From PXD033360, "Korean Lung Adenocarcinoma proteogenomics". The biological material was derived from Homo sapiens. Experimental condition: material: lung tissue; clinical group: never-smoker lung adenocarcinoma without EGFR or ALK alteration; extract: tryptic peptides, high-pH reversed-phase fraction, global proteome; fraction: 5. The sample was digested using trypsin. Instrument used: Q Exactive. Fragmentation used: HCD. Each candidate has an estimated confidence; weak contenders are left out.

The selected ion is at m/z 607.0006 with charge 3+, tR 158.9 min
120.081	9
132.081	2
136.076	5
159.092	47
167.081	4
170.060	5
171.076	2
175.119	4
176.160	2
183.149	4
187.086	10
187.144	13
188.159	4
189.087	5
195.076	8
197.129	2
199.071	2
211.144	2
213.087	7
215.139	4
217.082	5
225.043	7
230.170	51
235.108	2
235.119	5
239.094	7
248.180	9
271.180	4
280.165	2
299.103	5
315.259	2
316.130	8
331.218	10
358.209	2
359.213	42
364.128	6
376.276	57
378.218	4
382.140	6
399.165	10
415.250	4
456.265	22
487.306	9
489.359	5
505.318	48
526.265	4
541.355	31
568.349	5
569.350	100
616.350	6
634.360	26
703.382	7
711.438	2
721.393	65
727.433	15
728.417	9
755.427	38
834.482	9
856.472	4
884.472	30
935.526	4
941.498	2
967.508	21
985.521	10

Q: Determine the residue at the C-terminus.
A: Lysine, symbol K.

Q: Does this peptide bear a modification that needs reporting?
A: Yes. To report: a TMT 6/10/11-plex tag on the N-terminus and a TMT 6/10/11-plex tag on K11.

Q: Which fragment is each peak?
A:
376.28: y1 +K[TMT6plex]
505.32: y2 +E
634.36: y3 +E
721.39: y4 +S
834.48: y5 +L
935.53: y6 +T
359.21: b1 +[TMT6plex]-E
456.27: b2 +P
569.35: b3 +I
755.43: b4 +W
884.47: b5 +E
985.52: b6 +T
487.31: y2-H2O
616.35: y3-H2O
703.38: y4-H2O
967.51: b6-H2O
331.22: a1
541.36: a3
727.43: a4
856.47: a5
183.15: int. PI-CO
187.14: int. TL-CO
189.09: int. SE-CO
197.13: int. TL-H2O
199.07: int. SE-H2O
211.14: int. PI
215.14: int. TL
217.08: int. SE
316.13: int. WE
526.27: int. PIWE
159.09: Imm-W
230.17: intact tag

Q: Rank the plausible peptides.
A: [TMT6plex]-EPIWETLSEEK[TMT6plex]
Match confidence: almost certain

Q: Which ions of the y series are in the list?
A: y1, y2, y3, y4, y5 and y6.

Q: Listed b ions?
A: b1, b2, b3, b4, b5 and b6.